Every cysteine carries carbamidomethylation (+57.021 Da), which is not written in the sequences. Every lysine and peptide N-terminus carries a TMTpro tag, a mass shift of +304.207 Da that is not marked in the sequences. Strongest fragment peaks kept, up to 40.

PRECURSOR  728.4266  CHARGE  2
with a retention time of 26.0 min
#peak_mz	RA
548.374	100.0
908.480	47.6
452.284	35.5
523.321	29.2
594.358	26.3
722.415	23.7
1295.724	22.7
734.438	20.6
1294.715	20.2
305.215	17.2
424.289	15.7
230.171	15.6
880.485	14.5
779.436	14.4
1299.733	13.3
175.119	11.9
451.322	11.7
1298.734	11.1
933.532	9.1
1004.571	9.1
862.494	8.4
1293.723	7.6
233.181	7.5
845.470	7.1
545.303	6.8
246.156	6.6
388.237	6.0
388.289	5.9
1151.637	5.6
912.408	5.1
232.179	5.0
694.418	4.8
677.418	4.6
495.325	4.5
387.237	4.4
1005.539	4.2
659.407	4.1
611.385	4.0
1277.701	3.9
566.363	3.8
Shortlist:
1) FAAQGEPK	99%
Modified residues: only the fixed ones
Chemical formula: C54[13C]14H108N12[15N]4O18
Theoretical neutral mass: 1454.8379 Da
Protein match: Mitochondrial thiamine pyrophosphate carrier (SLC25A19, Q9HC21)
Protein's organism: Homo sapiens
Order not fixed by the main ion series: none
Fragment matches:
cleaved tag 305.215
a_1 424.289
y_1 451.322
b_1 452.284
a_2 495.325
b_2 523.321
y_2 548.374
a_3 566.363
b_3 594.358
y_3-H2O 659.407
y_3 677.418
a_4 694.418
b_4 722.415
y_4 734.438
b_5 779.436
y_5-NH3 845.470
y_5 862.494
a_6 880.485
b_6 908.480
y_6 933.532
y_7 1004.571
b_7 1005.539

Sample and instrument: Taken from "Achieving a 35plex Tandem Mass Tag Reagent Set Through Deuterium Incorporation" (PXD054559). The sample was prepared from Homo sapiens. Sample details: material: cells. Proteins were subjected to digestion with trypsin. How were the ions fragmented? By HCD.